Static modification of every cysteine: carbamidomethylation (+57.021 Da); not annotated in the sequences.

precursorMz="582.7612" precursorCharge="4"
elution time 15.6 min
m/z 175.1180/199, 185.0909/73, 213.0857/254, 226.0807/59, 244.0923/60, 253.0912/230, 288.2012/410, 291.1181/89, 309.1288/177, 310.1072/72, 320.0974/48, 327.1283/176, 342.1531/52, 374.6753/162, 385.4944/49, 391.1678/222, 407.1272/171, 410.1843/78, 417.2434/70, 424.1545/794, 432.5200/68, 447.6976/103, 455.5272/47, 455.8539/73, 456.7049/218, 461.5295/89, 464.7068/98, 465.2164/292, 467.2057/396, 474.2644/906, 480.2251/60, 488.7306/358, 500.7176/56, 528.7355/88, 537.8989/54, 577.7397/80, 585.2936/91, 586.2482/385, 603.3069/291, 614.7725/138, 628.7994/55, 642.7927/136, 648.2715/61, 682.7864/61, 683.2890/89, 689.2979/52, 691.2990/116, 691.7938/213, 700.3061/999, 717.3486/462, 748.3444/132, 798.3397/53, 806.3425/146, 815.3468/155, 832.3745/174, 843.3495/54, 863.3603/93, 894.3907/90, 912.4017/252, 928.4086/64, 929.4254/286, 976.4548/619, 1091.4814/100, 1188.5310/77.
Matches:
- NGHDPGRGHQDLDPDNEGELR [99%]
Chemical formula: C93H142N34O37 | Theoretical neutral mass: 2327.0275 Da | Precursor mass error: -5.1 ppm | Explained intensity: 75% | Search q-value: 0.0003 | From protein: Zinc transporter ZIP10 (SLC39A10, Q9ULF5)
Matched peaks:
175.12: y1
185.09: DP-CO internal
213.09: DP internal
244.09: QD internal
253.09: HD internal
288.20: y2
291.12: b3-H2O
309.13: b3
327.13: PDN internal
391.17: b11^3
407.13: b4-NH3
417.24: y3
424.15: b4
456.70: y8-NH3^2
464.71: b9^2
465.22: y8^2
467.21: b13^3
474.26: y4
528.74: b10^2
537.90: b15^3
577.74: b11-NH3^2
585.29: y5-H2O
586.25: b11^2
603.31: y5
642.79: b12^2
691.30: b13-H2O^2
691.79: b13-NH3^2
700.31: b13^2
717.35: y6
806.34: b15^2
815.35: y7-NH3
832.37: y7
863.36: b16^2
912.40: y8-NH3
928.41: b9
929.43: y8

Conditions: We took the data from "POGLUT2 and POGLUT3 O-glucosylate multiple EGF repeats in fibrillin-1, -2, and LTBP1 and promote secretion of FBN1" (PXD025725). The sample comes from Homo sapiens. Conditions of this sample: strain: HEK293T; material: recombinant protein purified from conditioned medium; genotype: wild type; protein: LTBP1. Protease used: trypsin. The fragmentation method was HCD, and the measurements were made on Q Exactive.